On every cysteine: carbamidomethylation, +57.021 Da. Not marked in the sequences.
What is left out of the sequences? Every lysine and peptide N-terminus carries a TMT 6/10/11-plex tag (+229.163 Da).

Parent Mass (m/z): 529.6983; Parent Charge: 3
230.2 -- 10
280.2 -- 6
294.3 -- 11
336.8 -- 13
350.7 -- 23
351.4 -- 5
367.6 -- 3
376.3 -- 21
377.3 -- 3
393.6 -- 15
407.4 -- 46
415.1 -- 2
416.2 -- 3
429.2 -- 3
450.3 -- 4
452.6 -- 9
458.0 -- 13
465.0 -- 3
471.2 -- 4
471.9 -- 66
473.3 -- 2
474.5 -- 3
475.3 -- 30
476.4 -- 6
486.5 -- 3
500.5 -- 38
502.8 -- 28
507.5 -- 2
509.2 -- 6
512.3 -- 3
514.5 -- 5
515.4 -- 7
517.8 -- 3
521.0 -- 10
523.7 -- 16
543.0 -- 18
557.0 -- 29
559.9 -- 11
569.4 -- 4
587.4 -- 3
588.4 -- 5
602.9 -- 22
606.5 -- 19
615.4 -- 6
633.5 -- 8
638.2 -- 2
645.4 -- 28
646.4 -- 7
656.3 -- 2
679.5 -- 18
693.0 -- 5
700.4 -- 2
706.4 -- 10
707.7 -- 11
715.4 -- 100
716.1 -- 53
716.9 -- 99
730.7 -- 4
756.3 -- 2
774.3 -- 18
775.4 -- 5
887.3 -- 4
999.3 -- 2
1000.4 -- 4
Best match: KLLELGVK
Confidence: 40%
Could also be: KLLEGIVK (confidence 40%); another sequence or form (confidence 20%)
Observed mass: 1586.073 Da
Labelled peaks under the best match:
471.9,b4++
407.4,b3++
500.5,y7++
475.3,y2+
557.0,b6++
645.4,y4+
350.7,b2++
376.3,y1+
606.5,b7++
774.3,y5+
523.7,parent-H2O+++
294.3,b1++
646.4,y4+ isotope
476.4,y2+ isotope
775.4,y5+ isotope
377.3,y1+ isotope
587.4,b1+
700.4,b2+

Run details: The sample derives from Homo sapiens. Experimental condition: run type: fraction series; material: hiPSC-derived pancreatic endocrine cells and adult pancreatic islets (mixed in TMT pool); extract: basic pH reversed-phase peptide fraction. The peptides come from proteins digested with trypsin. The fragmentation method was CID, and the measurements were made on Orbitrap Fusion. Fragments were measured at unit resolution, so match them within 0.5 m/z.